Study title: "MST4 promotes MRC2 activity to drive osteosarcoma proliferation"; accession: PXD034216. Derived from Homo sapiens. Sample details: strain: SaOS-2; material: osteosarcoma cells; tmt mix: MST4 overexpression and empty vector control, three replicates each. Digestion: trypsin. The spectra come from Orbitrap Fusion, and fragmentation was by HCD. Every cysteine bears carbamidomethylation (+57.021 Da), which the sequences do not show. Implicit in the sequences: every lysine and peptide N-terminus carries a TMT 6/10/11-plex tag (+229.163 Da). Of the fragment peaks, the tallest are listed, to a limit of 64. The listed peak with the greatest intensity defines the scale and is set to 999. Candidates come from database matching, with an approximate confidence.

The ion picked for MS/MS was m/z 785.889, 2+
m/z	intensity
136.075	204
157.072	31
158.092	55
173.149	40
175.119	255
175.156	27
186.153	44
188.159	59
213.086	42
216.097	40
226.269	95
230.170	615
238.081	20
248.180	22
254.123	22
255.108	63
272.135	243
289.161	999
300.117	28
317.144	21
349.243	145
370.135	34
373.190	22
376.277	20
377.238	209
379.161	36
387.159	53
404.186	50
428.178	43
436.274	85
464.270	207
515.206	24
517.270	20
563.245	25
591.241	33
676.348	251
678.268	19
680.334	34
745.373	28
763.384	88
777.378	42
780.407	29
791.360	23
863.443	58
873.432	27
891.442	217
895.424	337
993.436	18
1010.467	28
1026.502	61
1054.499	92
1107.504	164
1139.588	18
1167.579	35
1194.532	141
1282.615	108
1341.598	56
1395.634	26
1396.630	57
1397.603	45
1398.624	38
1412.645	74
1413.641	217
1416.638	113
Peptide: FSPDSQYIDNR
Certainty: near certain, 99%
Other contenders: -
Modifications: only the fixed ones
Molecular formula: C66[13C]4H104N17[15N]O23
Theoretical neutral mass: 1569.7626 Da
Backbone bonds with an ion: 9 of 10
Observed mass: 1569.763 Da
Labelled peaks: 136.075: imm. Y; 158.092: y1-NH3; 175.119: y1; 213.086: int. PD; 216.097: int. SQ; 230.170: whole tag; 272.135: y2-NH3; 289.161: y2; 300.117: int. SPD; 349.243: a1; 377.238: b1; 379.161: int. SQY; 387.159: y3-NH3; 404.186: y3; 428.178: int. PDSQ; 436.274: a2; 464.270: b2; 517.270: y4; 591.241: int. PDSQY; 676.348: b4; 680.334: y5; 745.373: b5-H2O; 763.384: b5; 777.378: prec-NH3²⁺; 791.360: y6-NH3; 863.443: a6; 873.432: b6-H2O; 891.442: b6; 895.424: y7; 993.436: y8-NH3; 1026.502: a7; 1054.499: b7; 1107.504: y9; 1139.588: a8; 1167.579: b8; 1194.532: y10; 1282.615: b9